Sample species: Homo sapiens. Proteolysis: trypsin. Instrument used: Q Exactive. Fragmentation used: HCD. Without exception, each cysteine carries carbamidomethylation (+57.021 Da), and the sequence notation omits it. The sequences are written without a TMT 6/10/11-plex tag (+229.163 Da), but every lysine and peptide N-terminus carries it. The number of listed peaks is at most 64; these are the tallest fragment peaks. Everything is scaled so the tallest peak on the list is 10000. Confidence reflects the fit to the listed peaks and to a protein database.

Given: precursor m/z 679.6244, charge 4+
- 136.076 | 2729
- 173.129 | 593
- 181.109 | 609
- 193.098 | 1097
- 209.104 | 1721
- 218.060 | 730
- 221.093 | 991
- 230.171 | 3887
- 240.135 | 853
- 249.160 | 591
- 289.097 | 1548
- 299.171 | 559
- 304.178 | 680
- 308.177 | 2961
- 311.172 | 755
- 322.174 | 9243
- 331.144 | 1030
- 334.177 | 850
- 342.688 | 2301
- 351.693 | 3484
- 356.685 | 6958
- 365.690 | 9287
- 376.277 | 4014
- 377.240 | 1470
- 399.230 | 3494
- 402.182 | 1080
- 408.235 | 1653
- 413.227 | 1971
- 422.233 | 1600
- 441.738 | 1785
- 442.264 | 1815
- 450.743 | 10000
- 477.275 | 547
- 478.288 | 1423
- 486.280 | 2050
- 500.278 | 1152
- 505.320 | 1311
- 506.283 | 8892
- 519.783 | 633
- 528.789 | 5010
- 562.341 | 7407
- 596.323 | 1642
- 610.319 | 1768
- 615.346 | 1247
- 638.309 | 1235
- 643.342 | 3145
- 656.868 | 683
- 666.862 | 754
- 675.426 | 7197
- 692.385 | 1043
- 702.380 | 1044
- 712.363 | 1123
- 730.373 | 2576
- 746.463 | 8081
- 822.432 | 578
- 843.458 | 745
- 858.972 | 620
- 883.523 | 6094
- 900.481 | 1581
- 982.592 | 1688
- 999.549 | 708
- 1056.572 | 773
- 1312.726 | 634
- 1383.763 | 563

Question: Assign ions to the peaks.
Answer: 376.277 [y1], 505.320 [y2], 562.341 [y3], 675.426 [y4], 746.463 [y5], 883.523 [y6], 442.264 [y6²⁺], 982.592 [y7], 1312.726 [y10], 656.868 [y10²⁺], 1383.763 [y11], 692.385 [y11²⁺], 858.972 [y14²⁺], 377.240 [b1], 506.283 [b2], 643.342 [b3], 322.174 [b3²⁺], 730.373 [b4], 365.690 [b4²⁺], 843.458 [b5], 422.233 [b5²⁺], 900.481 [b6], 450.743 [b6²⁺], 999.549 [b7], 500.278 [b7²⁺], 1056.572 [b8], 528.789 [b8²⁺], 610.319 [b9²⁺], 666.862 [b10²⁺], 702.380 [b11²⁺], 712.363 [b4-H2O], 356.685 [b4-H2O²⁺], 413.227 [b5-H2O²⁺], 441.738 [b6-H2O²⁺], 519.783 [b8-H2O²⁺], 478.288 [a2], 615.346 [a3], 181.109 [internal HA-CO], 193.098 [internal GY-CO], 209.104 [internal HA], 218.060 [internal GC], 221.093 [internal GY], 289.097 [internal AGC], 331.144 [internal GCL], 334.177 [internal GYL], 402.182 [internal LAGC], 136.076 [immonium Y], 230.171 [cleaved tag]

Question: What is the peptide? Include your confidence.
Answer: FEHSLGVGYLAGCLVHALGEK
Estimated confidence: near certain, 99%
Not ruled out: n/a

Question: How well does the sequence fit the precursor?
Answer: Since the calculated m/z is 679.6228, the error works out to +2.4 ppm.

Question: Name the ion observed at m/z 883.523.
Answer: The ion observed at m/z 883.523 is y6. It represents the last 6 residues (HALGEK), charge 1+.

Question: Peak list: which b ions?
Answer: b1, b2, b3, b4, b5, b6, b7, b8, b9, b10 and b11.